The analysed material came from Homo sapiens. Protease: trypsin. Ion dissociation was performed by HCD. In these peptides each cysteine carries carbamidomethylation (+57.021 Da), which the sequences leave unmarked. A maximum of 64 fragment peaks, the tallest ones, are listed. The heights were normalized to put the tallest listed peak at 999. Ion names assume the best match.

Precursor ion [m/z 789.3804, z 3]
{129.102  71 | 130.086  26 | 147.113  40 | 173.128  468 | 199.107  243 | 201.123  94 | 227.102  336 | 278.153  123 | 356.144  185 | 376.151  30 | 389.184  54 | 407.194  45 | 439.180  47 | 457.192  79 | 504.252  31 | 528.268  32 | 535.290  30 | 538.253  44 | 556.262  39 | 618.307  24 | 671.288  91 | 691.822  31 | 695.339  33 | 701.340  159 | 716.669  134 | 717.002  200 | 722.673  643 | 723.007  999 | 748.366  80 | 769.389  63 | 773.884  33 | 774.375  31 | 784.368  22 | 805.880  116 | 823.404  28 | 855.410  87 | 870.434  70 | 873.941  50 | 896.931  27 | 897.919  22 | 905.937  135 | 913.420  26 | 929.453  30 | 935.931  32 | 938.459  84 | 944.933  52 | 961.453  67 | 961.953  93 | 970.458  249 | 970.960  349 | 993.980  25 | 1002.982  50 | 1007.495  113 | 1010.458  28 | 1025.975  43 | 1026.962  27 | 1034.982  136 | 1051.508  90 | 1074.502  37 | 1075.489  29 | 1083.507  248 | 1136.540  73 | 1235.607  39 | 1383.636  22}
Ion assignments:
- 723.007: y18^3+i
- 722.673: y18^3
- 173.128: a2
- 970.960: y16^2+i
- 970.458: y16^2
- 1083.507: y18^2
- 356.144: PEE internal
- 1034.982: y17^2
- 905.937: y15^2
- 278.153: y2
- 805.880: y13^2
- 1007.495: y8
- 201.123: b2
- 961.953: y16-17^2
- 671.288: PEETVD internal
- 1051.508: y18-64^2
- 855.410: y14^2
- 938.459: y16-64^2
- 748.366: y12^2
- 457.192: PEET internal
- 1136.540: y9
- 129.102: y1-18
- 870.434: y7
- 961.453: y16-18^2
- 769.389: y6
- 389.184: y3-18
- 1002.982: y17-64^2
- 873.941: y15-64^2
- 407.194: y3
- 538.253: b5-18
- 1025.975: y17-18^2
- 147.113: y1
- 556.262: b5
- 1235.607: y10
- 1074.502: y18-18^2
- 773.884: y13-64^2
- 528.268: a5
- 504.252: y8^2
- 691.822: y11^2
- 376.151: DLM(+15.99) internal
- 535.290: y4
- 896.931: y15-18^2
- 130.086: y1-17
- 618.307: y10^2
Call: SLPEETVDLM(+15.99)VEHTSFKEMK
Estimated confidence: confident, 99%
PTMs: oxidation on M10
Molecular formula: C102H164N24O36S2
Monoisotopic mass: 2365.1182 Da
Precursor mass error: +0.5 ppm
Cleavages seen: 17 of 19
Protein match: Sulfotransferase 1A2 (SULT1A2, P50226)
Position in protein: 214-233
Taxon: Homo sapiens
Observed mass: 2365.119 Da
Order not fixed by the main ion series: S1-L2, S15-F16